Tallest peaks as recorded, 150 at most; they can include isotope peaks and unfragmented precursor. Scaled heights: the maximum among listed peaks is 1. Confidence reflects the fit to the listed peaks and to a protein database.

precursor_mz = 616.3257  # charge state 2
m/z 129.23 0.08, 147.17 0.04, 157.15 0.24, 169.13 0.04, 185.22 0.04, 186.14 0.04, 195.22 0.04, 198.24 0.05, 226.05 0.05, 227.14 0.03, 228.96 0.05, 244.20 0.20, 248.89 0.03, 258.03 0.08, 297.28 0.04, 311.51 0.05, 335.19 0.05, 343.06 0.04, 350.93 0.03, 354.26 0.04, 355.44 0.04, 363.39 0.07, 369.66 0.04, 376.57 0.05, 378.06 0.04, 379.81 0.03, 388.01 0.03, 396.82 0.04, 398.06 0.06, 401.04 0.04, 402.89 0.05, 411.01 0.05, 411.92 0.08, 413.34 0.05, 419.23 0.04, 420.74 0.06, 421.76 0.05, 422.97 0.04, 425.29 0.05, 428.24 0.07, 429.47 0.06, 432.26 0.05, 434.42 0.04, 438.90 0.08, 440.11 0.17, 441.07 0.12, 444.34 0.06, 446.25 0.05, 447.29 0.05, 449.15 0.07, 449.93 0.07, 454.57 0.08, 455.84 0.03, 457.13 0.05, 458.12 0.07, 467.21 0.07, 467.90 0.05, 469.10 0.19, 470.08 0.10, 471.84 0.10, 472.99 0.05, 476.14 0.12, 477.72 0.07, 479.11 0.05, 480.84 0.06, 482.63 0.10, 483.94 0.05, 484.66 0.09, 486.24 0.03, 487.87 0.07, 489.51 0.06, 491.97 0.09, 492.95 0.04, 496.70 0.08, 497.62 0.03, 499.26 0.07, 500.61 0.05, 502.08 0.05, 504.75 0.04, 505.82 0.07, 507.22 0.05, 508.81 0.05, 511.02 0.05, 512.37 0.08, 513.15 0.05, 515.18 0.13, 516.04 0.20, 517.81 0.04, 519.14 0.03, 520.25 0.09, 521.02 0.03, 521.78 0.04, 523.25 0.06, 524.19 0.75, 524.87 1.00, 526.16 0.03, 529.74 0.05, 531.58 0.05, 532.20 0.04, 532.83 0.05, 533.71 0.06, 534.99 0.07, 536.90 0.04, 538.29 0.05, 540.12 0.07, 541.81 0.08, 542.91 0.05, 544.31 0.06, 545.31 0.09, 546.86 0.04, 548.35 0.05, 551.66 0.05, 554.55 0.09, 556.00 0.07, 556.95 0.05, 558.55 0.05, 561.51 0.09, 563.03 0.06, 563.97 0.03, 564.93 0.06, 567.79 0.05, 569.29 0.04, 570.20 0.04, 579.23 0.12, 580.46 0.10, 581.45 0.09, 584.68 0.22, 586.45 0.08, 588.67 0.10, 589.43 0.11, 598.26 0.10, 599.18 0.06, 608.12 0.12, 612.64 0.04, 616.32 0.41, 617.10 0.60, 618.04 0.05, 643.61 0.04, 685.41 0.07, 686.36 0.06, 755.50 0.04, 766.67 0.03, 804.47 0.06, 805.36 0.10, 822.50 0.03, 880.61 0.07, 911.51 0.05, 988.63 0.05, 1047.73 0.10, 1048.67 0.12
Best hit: ALPAGHSEPQPK
Confidence: 99%
Modifications: none | Theoretical neutral mass: 1230.6357 Da | Intensity explained: 18% | Residues the ladder does not order: A1-L2, P3-A4, G5-H6, P9-Q10
Peak identities: 524.19 y10++ | 157.15 a2 | 244.20 y2 | 469.10 y4 | 440.11 y8++ | 608.12 prec-NH3++ | 1047.73 y10 | 598.26 y5 | 805.36 y7-NH3 | 129.23 y1-H2O | 685.41 y6 | 335.19 b4-H2O | 147.17 y1

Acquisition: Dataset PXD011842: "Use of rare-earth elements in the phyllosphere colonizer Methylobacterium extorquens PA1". The sample under study is from Methylorubrum extorquens PA1. Cells lysed in 8 M urea by sonication, reduced with TCEP, alkylated with iodoacetamide, trypsin-digested, C18-desalted; nanoLC on a 50 cm EASY-Spray C18 column, Orbitrap Fusion DDA top-speed with HCD and ion-trap MS2. Sample conditions: strain: PA1; material: bacterial cells. Proteolysis was carried out with trypsin. Spectra were acquired by HCD fragmentation; the instrument was Orbitrap Fusion. Expect fragment mass errors of up to 0.5 m/z.